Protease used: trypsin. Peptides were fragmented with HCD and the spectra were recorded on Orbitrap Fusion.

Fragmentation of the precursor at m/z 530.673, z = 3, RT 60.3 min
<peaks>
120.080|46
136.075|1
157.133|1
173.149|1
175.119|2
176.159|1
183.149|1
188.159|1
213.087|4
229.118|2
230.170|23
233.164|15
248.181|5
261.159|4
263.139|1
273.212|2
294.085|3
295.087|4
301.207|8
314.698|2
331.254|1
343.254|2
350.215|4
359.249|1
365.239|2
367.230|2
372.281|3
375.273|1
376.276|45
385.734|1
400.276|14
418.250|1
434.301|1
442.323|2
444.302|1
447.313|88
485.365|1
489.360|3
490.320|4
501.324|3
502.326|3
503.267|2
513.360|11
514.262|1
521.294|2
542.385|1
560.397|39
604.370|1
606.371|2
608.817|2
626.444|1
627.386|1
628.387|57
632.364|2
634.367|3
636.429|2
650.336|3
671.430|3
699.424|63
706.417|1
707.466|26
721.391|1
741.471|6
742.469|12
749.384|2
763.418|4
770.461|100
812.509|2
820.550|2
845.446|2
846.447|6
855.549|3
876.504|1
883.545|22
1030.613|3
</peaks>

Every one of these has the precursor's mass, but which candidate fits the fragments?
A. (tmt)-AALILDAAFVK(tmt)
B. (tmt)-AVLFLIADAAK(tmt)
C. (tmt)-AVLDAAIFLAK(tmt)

Candidate C. b and y ions matched: 2 for A, 5 for B and 13 for C.

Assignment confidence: secure
Ion assignments:
120.08	F immonium
229.12	internal LD
230.17	intact tag
233.16	internal IF-CO
261.16	internal IF
273.21	a1
301.21	b1
359.25	y1-NH3
372.28	a2
376.28	y1
400.28	b2
447.31	y2
485.37	a3
513.36	b3
542.39	y3-H2O
560.40	y3
628.39	b4
671.43	a5
699.42	b5
707.47	y4
742.47	a6
770.46	b6
820.55	y5
855.55	a7
883.55	b7
1030.61	b8